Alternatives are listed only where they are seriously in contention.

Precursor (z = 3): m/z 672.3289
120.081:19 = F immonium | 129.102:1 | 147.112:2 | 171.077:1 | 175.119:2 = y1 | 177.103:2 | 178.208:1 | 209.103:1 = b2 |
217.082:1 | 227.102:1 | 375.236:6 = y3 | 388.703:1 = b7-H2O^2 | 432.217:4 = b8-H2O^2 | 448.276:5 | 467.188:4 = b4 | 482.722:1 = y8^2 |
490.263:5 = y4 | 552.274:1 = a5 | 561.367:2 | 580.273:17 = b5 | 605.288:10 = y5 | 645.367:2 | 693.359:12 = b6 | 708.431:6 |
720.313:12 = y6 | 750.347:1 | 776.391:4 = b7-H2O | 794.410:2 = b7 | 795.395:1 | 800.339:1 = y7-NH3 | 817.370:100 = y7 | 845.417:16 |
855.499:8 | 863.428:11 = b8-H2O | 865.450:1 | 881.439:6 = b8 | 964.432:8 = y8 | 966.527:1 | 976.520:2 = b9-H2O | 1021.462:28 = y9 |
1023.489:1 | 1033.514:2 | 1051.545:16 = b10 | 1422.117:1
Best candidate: AHEELLTSLGFPDDDSIR
Match probability: 99%
Formula: C87H135N23O32
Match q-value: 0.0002
Precursor neutral mass: 2013.965 Da

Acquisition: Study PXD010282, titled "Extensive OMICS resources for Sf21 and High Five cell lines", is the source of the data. Organisms in this study: Spodoptera frugiperda and Trichoplusia ni. Conditions of this sample: strain: High Five; material: cells; extract: tryptic peptides, high pH reversed-phase prefractionated; method: MaxQuant Andromeda peak list, HCD FTMS. Digest: trypsin. Fragments with a clear isotope pattern were recalculated as singly charged ions.